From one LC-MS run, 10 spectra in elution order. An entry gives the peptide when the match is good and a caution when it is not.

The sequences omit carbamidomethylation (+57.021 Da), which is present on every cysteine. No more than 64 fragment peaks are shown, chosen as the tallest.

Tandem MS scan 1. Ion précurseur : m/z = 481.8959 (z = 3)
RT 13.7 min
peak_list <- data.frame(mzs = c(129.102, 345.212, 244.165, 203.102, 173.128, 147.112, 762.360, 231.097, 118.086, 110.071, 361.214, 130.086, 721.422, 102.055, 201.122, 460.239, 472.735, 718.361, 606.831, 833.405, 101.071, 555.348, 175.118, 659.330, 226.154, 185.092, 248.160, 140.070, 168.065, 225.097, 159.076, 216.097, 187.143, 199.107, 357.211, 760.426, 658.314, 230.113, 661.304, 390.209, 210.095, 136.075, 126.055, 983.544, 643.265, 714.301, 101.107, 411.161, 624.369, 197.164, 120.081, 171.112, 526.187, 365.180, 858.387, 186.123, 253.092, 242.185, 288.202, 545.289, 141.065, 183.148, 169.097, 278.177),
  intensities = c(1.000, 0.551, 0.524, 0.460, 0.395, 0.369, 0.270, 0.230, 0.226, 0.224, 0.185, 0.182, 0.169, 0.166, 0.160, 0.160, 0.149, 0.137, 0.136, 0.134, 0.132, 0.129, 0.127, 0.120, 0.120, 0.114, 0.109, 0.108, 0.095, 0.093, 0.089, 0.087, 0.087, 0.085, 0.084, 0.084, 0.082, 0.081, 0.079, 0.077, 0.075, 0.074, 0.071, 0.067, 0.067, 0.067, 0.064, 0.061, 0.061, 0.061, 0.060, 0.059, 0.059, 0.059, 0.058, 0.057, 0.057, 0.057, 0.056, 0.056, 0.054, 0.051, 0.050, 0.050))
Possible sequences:
* KLDSTNAASHDGEV 0.90
Bond coverage: 7 of 13 | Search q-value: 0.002 | Cleavage: one end was not made by the enzyme
Peak annotations: 118.09 y1+, 643.27 y6+, 714.30 y7+, 242.19 b2+, 357.21 b3+, 545.29 b5+, 659.33 b6+, 101.11 a1+, 102.06 imm. E, 110.07 imm. H

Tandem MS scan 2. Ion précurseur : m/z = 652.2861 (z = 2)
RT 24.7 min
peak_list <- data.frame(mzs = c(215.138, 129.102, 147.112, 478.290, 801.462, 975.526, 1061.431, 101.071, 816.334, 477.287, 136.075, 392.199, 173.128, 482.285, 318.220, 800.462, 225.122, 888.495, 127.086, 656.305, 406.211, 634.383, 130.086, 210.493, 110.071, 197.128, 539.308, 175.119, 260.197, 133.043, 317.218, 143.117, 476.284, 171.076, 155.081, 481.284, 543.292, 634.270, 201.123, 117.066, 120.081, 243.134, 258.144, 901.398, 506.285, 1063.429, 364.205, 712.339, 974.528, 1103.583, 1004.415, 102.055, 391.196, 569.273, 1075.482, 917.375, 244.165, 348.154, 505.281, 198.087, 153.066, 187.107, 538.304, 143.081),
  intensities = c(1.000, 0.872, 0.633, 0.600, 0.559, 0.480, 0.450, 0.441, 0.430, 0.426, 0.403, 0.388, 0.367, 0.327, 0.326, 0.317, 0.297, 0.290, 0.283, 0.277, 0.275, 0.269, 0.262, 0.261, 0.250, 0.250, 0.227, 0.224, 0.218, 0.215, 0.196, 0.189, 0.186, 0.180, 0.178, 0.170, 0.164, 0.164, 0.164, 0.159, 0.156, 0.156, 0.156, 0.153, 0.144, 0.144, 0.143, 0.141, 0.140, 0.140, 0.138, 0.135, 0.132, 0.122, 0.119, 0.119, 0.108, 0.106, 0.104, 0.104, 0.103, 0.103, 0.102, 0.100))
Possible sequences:
* ELGSTCSYCVK 0.99
Bond coverage: 8 of 10 | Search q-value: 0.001 | Cleavage: one end was not made by the enzyme
Peak annotations: 147.11 y1+, 406.21 y3+, 569.27 y4+, 656.31 y5+, 816.33 y6+, 917.38 y7+, 1004.42 y8+, 1061.43 y9+, 243.13 b2+, 129.10 y1-H2O+, 130.09 y1-NH3+, 225.12 b2-H2O+, 102.06 a1+, 215.14 a2+, 258.14 internal LGS, 133.04 imm. C(cam), 136.08 imm. Y

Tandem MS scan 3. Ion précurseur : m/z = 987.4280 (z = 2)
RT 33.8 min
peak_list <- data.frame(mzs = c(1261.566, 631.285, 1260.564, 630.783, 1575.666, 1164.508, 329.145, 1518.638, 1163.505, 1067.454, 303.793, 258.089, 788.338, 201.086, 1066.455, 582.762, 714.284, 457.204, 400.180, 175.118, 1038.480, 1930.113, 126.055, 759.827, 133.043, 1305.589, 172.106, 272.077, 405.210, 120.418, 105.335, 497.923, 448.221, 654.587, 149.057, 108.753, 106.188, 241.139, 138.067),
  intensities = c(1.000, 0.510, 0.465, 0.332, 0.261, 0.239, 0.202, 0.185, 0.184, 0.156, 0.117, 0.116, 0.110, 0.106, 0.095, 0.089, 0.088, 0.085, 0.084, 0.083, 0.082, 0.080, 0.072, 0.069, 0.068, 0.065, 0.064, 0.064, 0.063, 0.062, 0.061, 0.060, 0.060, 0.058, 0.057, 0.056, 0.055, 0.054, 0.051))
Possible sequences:
* AEQAGPCPPP[+15.9949]CSGPFTER 0.35
* AEQAGPCPPPCSGP[+15.9949]FTER 0.35
The peaks do not settle the modification site.
Peak annotations (top candidate): 175.12 y1+, 405.21 y3+, 1066.46 y9+, 1163.51 y10+, 1260.56 y11+, 630.78 y11++, 201.09 b2+, 329.15 b3+, 400.18 b4+, 457.20 b5+, 714.28 b7+, 133.04 imm. C(cam), 631.29 y11++ 13C, 1164.51 y10+ 13C

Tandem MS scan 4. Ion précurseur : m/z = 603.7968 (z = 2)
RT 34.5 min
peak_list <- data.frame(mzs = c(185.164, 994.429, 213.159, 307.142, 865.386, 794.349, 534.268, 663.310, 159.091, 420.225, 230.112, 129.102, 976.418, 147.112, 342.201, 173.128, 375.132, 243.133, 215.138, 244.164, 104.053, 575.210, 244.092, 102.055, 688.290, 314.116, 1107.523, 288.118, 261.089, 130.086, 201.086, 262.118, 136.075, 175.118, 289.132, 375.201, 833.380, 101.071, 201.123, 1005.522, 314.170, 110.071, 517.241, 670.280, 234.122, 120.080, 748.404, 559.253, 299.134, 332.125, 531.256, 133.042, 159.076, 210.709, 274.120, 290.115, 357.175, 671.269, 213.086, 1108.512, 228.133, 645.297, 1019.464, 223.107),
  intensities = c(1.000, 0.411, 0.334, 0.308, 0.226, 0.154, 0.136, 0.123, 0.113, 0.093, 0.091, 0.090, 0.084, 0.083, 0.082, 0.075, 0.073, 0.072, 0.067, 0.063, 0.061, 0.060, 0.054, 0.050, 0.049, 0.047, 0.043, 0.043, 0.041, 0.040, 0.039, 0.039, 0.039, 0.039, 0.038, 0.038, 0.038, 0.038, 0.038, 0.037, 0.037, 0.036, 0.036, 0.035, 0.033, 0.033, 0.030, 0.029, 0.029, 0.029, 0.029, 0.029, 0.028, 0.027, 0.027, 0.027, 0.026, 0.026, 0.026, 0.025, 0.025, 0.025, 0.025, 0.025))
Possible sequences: unassigned

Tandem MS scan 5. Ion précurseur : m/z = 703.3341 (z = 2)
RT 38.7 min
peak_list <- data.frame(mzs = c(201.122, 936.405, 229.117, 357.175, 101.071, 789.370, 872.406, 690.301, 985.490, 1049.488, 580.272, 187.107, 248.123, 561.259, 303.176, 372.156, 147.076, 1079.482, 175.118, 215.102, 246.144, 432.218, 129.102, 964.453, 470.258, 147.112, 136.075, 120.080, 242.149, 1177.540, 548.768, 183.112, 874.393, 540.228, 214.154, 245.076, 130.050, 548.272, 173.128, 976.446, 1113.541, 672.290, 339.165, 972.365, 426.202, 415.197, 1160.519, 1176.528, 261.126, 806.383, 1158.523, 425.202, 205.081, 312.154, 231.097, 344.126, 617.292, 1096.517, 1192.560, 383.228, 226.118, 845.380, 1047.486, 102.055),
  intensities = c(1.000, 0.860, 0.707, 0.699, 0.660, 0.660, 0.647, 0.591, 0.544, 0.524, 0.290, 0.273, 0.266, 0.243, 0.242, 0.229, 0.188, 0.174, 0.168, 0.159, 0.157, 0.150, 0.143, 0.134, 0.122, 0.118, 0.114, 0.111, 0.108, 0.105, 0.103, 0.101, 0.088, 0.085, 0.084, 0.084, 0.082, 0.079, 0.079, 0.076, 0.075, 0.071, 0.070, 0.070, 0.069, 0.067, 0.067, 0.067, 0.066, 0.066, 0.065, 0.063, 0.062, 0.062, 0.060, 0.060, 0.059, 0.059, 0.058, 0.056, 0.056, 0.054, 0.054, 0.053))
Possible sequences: unknown

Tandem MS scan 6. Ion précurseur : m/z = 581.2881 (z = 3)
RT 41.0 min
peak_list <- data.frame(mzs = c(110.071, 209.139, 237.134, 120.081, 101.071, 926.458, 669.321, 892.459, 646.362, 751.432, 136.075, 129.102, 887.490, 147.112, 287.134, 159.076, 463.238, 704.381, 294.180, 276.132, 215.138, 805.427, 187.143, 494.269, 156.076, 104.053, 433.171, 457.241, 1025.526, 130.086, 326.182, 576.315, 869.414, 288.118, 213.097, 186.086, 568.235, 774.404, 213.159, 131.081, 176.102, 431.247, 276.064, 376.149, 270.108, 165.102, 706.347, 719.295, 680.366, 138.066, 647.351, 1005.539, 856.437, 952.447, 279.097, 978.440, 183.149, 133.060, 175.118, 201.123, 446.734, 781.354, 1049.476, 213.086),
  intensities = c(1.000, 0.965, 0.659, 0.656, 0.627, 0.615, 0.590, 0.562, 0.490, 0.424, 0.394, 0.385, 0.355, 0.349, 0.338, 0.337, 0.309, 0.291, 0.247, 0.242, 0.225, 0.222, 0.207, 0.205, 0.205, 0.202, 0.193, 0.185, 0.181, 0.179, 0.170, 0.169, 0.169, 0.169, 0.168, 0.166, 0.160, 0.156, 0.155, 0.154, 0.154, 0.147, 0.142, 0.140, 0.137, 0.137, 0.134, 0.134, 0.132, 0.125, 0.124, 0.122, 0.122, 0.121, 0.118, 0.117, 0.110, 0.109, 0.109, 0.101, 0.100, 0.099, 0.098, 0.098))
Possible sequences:
* TGQYDATISTGAIHIGH 0.99
Bond coverage: 10 of 16 | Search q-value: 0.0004 | Cleavage: one end was not made by the enzyme
Peak annotations: 156.08 y1+, 213.10 y2+, 326.18 y3+, 463.24 y4+, 704.38 y7+, 805.43 y8+, 892.46 y9+, 446.73 y9++, 1005.54 y10+, 159.08 b2+, 287.13 b3+, 138.07 y1-H2O+, 494.27 y10-H2O++, 270.11 b3-NH3+, 433.17 b4-NH3+, 719.30 b7-H2O+, 131.08 a2+, 288.12 internal DAT, 101.07 imm. Q, 110.07 imm. H, 136.08 imm. Y

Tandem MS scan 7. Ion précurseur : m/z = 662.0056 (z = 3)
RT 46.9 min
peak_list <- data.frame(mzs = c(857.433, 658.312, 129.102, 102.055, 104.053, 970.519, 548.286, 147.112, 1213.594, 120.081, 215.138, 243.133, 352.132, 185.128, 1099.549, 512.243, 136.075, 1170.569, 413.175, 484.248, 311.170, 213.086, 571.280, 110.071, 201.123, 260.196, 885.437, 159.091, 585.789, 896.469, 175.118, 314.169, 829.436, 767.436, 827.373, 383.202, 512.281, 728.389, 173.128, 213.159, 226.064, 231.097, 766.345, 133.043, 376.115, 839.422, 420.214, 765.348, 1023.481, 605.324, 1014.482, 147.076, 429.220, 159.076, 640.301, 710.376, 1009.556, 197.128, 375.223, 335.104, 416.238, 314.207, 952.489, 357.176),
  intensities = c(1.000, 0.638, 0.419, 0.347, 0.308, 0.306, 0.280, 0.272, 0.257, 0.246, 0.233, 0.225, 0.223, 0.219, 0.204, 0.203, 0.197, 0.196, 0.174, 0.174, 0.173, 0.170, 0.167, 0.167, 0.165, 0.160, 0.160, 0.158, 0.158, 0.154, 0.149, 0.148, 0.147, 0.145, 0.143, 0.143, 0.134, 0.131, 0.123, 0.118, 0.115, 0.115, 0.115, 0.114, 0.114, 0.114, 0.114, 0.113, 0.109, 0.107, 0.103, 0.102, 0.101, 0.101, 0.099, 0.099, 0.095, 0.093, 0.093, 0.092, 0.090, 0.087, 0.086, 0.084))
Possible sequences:
* VRELETEIENISSTHVQ 0.99
Bond coverage: 10 of 16 | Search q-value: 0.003 | Cleavage: one end was not made by the enzyme
Peak annotations: 147.08 y1+, 383.20 y3+, 484.25 y4+, 571.28 y5+, 658.31 y6+, 885.44 y8+, 1014.48 y9+, 728.39 b6+, 857.43 b7+, 429.22 b7++, 970.52 b8+, 1099.55 b9+, 1213.59 b10+, 640.30 y6-H2O+, 710.38 b6-H2O+, 839.42 b7-H2O+, 420.21 b7-H2O++, 829.44 a7+, 357.18 internal IEN, 413.18 internal SSTH, 102.06 imm. E, 110.07 imm. H

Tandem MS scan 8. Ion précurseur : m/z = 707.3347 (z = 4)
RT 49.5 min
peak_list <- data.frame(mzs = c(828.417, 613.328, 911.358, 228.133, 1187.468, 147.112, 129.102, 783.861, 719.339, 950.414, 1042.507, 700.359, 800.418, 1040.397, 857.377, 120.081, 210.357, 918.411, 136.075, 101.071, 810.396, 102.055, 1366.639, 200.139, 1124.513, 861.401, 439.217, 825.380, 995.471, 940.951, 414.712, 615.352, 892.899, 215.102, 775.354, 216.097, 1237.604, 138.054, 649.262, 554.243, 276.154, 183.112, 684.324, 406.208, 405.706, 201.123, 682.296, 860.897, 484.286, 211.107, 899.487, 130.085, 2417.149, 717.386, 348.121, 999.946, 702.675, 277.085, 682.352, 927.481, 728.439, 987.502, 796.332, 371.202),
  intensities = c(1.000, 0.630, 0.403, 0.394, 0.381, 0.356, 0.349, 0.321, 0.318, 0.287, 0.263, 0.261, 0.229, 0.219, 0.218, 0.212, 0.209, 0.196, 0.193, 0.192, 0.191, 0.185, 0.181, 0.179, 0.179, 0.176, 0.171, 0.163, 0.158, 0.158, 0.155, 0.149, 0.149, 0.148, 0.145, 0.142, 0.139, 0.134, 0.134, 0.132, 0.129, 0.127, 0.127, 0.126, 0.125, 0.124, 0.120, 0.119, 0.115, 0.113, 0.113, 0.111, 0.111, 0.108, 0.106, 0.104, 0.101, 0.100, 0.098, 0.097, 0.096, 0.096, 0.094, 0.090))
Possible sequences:
* VRDLESQVDAM[+15.9949]EAELEN[+0.9840]AKLEYEK 0.75
Peak annotations: 147.11 y1+, 276.15 y2+, 439.22 y3+, 371.20 b3+, 484.29 b4+, 613.33 b5+, 700.36 b6+, 828.42 b7+, 414.71 b7++, 927.48 b8+, 1042.51 b9+, 129.10 y1-H2O+, 130.09 y1-NH3+, 211.11 y3-H2O++, 120.08 b2-NH3++, 682.35 b6-H2O+, 405.71 b7-H2O++, 800.42 a7+, 899.49 a8+, 200.14 internal AK, 215.10 internal VD, 216.10 internal SQ, 228.13 internal QV, 277.09 internal M[+15.9949]E, 348.12 internal AM[+15.9949]E, 101.07 imm. Q, 102.06 imm. E, 136.08 imm. Y, 406.21 b7-H2O++ 13C

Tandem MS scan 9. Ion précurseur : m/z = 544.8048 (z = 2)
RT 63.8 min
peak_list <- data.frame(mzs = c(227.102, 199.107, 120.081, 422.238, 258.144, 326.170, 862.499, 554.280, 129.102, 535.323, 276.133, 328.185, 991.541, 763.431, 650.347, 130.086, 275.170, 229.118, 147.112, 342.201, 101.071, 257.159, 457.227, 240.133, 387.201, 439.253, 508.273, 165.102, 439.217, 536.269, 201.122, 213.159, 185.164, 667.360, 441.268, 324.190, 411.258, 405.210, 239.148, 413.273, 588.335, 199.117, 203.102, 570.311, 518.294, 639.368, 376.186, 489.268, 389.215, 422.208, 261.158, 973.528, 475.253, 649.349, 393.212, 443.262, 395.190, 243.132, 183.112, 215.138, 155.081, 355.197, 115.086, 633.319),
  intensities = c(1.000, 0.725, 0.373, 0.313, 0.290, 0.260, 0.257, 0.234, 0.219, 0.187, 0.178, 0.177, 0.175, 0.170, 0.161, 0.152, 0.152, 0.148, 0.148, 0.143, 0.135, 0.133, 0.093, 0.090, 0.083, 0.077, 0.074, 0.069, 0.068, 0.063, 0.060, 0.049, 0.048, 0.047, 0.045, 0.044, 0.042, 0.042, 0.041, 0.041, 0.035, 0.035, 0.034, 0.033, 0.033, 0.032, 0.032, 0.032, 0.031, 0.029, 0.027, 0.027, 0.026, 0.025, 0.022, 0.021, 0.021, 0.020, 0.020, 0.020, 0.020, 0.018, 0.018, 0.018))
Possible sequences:
* PEVLDIFQK 0.99
Bond coverage: 8 of 8 | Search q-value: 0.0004 | Cleavage: one end was not made by the enzyme
Peak annotations: 147.11 y1+, 275.17 y2+, 422.24 y3+, 535.32 y4+, 650.35 y5+, 763.43 y6+, 862.50 y7+, 991.54 y8+, 227.10 b2+, 326.17 b3+, 439.25 b4+, 554.28 b5+, 667.36 b6+, 129.10 y1-H2O+, 130.09 y1-NH3+, 257.16 y2-H2O+, 258.14 y2-NH3+, 405.21 y3-NH3+, 518.29 y4-NH3+, 633.32 y5-NH3+, 973.53 y8-H2O+, 536.27 b5-H2O+, 649.35 b6-H2O+, 199.11 a2+, 411.26 a4+, 639.37 a6+, 185.16 internal VL-CO, 201.12 internal EV-CO, 213.16 internal VL, 229.12 internal EV, 261.16 internal IF, 276.13 internal FQ, 324.19 internal EVL-H2O, 328.19 internal VLD, 342.20 internal EVL, 376.19 internal DIF, 389.22 internal IFQ, 441.27 internal VLDI, 457.23 internal EVLD, 489.27 internal LDIF, 101.07 imm. Q, 120.08 imm. F

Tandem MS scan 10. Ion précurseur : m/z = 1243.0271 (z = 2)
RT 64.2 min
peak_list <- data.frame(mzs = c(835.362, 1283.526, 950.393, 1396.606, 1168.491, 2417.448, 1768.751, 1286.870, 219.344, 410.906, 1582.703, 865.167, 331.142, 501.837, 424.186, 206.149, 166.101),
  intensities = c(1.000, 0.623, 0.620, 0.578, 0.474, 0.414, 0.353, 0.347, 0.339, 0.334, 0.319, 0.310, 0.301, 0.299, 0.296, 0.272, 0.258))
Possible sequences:
* MAQEQEEGSVLDAFN[+0.9840]SWDQSGR 0.90
Bond coverage: 8 of 21 | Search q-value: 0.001
Peak annotations: 835.36 y7+, 950.39 y8+, 1168.49 y10+, 1283.53 y11+, 1396.61 y12+, 1582.70 y14+, 1768.75 y16+, 331.14 b3+

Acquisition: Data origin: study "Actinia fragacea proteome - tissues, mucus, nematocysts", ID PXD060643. Sample origin: Actinia fragacea. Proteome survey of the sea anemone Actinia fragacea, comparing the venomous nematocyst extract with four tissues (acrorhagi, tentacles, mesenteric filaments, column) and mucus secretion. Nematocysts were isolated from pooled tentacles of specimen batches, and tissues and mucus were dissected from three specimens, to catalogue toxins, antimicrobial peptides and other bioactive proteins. Experimental condition: extract: SDT buffer protein extract, trypsin digest. Protease for the digest: trypsin. Which instrument? Q Exactive HF.